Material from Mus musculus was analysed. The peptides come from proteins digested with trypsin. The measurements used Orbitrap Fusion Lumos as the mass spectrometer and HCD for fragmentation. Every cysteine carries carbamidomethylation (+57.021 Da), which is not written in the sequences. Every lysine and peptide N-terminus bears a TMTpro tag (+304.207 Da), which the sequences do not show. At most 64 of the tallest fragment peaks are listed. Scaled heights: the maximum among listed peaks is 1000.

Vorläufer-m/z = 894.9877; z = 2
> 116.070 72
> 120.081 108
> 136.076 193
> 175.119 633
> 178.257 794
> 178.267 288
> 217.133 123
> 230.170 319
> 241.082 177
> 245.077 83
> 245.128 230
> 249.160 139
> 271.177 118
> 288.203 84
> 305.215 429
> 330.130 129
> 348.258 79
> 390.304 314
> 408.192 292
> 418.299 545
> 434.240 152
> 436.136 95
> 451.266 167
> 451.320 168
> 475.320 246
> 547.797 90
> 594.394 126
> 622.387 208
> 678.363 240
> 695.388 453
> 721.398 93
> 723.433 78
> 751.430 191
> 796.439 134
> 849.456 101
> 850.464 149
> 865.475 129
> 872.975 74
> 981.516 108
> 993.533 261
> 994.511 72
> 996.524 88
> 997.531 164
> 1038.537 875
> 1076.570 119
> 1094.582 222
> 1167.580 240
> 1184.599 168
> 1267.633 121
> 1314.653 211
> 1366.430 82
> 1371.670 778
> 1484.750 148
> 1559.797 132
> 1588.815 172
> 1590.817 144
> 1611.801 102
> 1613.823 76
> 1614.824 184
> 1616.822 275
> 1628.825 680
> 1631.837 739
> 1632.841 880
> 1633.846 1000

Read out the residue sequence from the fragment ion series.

Neutral mass 1787.961 Da (precursor m/z 894.9877, 2+).

We read the y series from the C-terminus, starting from water plus a proton (19.018):
y1 175.119: +156.101 = R
y2 288.203: +113.084 = L/I
y3 451.266: +163.063 = Y
y5 695.388: +244.122 = a gap that may be F + P, or L/I + M (this step gives no order)
y6 796.439: +101.051 = T
y8 981.516: +185.077 = a gap that may be A + N, or G + Q (this step gives no order)
y9 1038.537: +57.021 = G
y10 1167.580: +129.043 = E
y11 1314.653: +147.073 = F
y12 1371.670: +57.017 = G
How far from the last y ion to MH+? 417.30 = L/I with the terminal +304.21

b series | from N-terminus | start H+ (1.007):
b1 418.299: +417.292 = L/I with the terminal +304.21
b2 475.320: +57.021 = G
b3 622.387: +147.067 = F
b4 751.430: +129.043 = E
b(n) 865.475: +114.045 = a mass that would fit N, or G + G
b(n) 993.533: +128.058 = Q
b(n) 1094.582: +101.049 = T

b 865.475 plus y 981.516 differs from the neutral mass plus two protons by 57.02 = G

The steps fix LGFEGGQT{244.122}YLR, where a mass stands for residues that they leave open. L stands for leucine or isoleucine, which have the same mass.

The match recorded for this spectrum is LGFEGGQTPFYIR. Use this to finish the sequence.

PF accounts for the 244.122 gap (calc. 244.121).
Whole peptide: calculated 1787.953 Da, measured 1787.961.

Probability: 0.99
Peak identities:
mz,ion
120.081,Imm-F
136.076,Imm-Y
175.119,y1
217.133,internal PF-CO
245.128,internal PF
271.177,y2-NH3
288.203,y2
305.215,tag ion
390.304,a1
408.192,internal PFY
418.299,b1
434.240,y3-NH3
451.266,y3
475.320,b2
594.394,a3
622.387,b3
678.363,y5-NH3
695.388,y5
723.433,a4
751.430,b4
796.439,y6
865.475,b6
981.516,y8
993.533,b7
1038.537,y9
1076.570,b8-H2O
1094.582,b8
1167.580,y10
1314.653,y11
1371.670,y12
1484.750,b11-NH3